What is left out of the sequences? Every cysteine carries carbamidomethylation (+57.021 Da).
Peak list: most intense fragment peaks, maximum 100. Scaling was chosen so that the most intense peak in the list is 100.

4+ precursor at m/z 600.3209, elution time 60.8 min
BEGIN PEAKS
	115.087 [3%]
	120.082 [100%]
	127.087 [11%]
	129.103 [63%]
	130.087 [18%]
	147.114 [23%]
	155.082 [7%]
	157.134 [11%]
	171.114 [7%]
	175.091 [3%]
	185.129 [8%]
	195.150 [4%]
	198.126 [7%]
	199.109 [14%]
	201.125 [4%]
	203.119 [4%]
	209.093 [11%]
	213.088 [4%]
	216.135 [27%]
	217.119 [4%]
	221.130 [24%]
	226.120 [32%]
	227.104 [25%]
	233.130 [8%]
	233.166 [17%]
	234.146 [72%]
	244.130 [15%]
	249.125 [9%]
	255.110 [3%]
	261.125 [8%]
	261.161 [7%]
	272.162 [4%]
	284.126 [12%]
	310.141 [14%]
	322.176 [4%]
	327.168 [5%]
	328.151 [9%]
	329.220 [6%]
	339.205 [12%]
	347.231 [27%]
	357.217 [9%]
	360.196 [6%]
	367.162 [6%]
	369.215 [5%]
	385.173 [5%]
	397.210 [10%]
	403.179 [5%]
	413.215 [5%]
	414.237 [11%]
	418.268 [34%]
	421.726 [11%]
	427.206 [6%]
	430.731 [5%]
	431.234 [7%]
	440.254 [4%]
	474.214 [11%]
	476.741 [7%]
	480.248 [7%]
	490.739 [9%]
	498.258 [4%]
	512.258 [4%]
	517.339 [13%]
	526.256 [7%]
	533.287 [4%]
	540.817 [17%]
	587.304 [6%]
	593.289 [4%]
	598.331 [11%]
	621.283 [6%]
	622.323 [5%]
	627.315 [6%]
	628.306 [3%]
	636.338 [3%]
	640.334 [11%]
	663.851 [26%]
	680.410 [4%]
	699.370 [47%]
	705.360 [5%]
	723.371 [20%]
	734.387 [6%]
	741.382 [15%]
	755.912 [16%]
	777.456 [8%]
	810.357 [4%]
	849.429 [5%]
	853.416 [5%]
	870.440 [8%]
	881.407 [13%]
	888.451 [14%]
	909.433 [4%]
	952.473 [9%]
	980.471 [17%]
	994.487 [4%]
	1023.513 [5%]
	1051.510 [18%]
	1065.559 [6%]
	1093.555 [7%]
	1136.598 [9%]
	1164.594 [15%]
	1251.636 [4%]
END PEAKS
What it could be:
1. DKLGPETFLAMDRFPYVALSK 99%
Theoretical neutral mass: 2397.2403 Da | Precursor mass error: +5.9 ppm | Cleavages seen: 16 of 20 | Protein's organism: Homo sapiens
Assigned peaks: F immonium 120.082, internal-GP-CO 127.087, y1-H2O 129.103, y1-NH3 130.087, y1 147.114, internal-GP 155.082, internal-LA-CO 157.134, internal-LG 171.114, internal-LA 185.129, b4-NH3^2 199.109, y4-NH3^2 201.125, a2 216.135, y2-NH3 217.119, internal-TF-CO 221.130, b2-H2O 226.120, b2-NH3 227.104, internal-PY-CO 233.130, internal-FL-CO 233.166, y2 234.146, b2 244.130, internal-TF 249.125, internal-PY 261.125, internal-FL 261.161, internal-ALS 272.162, internal-GPE 284.126, internal-PET-H2O 310.141, internal-PET 328.151, a3 329.220, b3-H2O 339.205, y3 347.231, b3 357.217, internal-PYV 360.196, internal-GPET 385.173, b4-NH3 397.210, internal-MDR 403.179, b4 414.237, y4 418.268, internal-PYVA 431.234, internal-AMDR 474.214, y5 517.339, y9^2 540.817, y10^2 598.331, b6-H2O 622.323, b6 640.334, y11^2 663.851, y12^2 699.370, b7-H2O 723.371, b7 741.382, y13^2 755.912, y7 777.456, b8-H2O 870.440, b8 888.451

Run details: Sample from Homo sapiens. The protease here was trypsin. Spectra were acquired by HCD fragmentation.